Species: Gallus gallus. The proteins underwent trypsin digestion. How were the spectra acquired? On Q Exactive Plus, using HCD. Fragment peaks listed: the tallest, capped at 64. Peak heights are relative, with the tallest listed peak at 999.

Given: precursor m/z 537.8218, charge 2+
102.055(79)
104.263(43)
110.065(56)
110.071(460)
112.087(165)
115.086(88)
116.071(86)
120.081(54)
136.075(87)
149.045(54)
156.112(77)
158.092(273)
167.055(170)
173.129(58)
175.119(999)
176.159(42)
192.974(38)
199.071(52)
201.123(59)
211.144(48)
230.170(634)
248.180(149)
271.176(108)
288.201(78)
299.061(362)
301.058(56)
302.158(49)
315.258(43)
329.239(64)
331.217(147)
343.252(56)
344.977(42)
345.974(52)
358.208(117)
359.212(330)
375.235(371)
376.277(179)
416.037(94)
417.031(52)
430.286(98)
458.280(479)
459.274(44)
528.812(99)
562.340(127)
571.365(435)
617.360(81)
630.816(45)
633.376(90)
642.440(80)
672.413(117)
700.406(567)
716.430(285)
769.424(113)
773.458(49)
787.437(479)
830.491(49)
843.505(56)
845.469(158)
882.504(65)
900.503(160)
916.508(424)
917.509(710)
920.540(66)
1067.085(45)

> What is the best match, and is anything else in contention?
(tmt)-EVIESLR, probability 0.85 or (tmt)-EVLESIR, probability 0.10
Leucine and isoleucine cannot be told apart here.

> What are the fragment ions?
immonium E 102.055
immonium R-NH3 112.087
y1-NH3 158.092
internal-SL-CO 173.129
y1 175.119
internal-SL 201.123
intact tag 230.170
y2-NH3 271.176
y2 288.201
a1 331.217
y3-NH3 358.208
b1 359.212
y3 375.235
a2 430.286
b2 458.280
precursor-H2O++ 528.812
b3 571.365
y5 617.360
a4 672.413
b4 700.406
y6 716.430
b5-H2O 769.424
b5 787.437
b6-H2O 882.504

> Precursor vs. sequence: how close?
Error +0.6 ppm vs. calculated m/z 537.8215.

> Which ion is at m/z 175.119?
That's y1 at m/z 175.119, in other words the last residue (R), charge 1+.

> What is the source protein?
A-kinase anchoring protein 9 (AKAP9, A0A8V0XKR6), residues 2913 to 2919 (other genes whose proteins hold it: 2).